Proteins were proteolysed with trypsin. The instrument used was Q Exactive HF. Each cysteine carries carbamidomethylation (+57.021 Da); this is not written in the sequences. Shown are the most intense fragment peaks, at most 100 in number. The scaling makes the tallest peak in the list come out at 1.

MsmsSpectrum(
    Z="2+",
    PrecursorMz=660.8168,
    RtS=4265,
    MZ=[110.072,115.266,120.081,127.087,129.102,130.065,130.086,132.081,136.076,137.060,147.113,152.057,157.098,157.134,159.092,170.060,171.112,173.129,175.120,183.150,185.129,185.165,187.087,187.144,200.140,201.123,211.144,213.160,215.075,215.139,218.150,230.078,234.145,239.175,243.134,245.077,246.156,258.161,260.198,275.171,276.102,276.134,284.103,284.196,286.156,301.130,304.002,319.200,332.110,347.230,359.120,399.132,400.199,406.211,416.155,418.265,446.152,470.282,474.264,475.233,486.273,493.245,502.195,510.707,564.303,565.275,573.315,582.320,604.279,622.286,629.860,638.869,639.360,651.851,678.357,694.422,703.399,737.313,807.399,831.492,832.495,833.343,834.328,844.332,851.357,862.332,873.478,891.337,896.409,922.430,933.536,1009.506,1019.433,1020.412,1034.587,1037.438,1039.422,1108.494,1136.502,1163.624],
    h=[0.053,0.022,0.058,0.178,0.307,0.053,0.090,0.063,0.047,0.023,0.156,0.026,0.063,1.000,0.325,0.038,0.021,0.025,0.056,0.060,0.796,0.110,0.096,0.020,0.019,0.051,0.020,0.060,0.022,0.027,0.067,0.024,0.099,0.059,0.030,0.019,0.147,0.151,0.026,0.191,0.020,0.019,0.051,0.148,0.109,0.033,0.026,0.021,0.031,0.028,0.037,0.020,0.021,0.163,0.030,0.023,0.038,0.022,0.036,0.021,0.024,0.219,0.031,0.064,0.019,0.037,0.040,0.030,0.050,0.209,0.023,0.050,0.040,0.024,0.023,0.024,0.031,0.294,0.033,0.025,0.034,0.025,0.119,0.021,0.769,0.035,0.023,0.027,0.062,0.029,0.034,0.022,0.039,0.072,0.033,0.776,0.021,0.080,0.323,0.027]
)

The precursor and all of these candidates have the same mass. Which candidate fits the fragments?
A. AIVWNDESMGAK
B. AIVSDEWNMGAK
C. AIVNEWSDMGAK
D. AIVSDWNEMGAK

The answer is AIVWNDESMGAK, option A. Match counts for b and y ions: 12 for A, 8 for B, 8 for C and 8 for D.

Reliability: high, 99%
Assigned peaks:
mz,ion
129.102,y_1-H2O+
130.086,y_1-NH3+
147.113,y_1+
157.134,a_2+
159.092,imm(W)
185.129,b_2+
185.165,internal IV-CO
200.140,y_2-H2O+
201.123,y_2-NH3+
213.160,internal IV
218.150,y_2+
230.078,internal ND
245.077,internal DE
258.161,internal VW-CO
275.171,y_3+
276.102,internal SMG
284.196,b_3+
286.156,internal VW
301.130,internal WN
332.110,internal DES
359.120,internal NDE
400.199,internal VWN
406.211,y_4+
416.155,internal WND
446.152,internal NDES
475.233,y_5-H2O+
493.245,y_5+
510.707,y_9-NH3++
604.279,y_6-H2O+
622.286,y_6+
737.313,y_7+
833.343,y_8-H2O+
834.328,y_8-NH3+
851.357,y_8+
1019.433,y_9-H2O+
1020.412,y_9-NH3+
1037.438,y_9+
1136.502,y_10+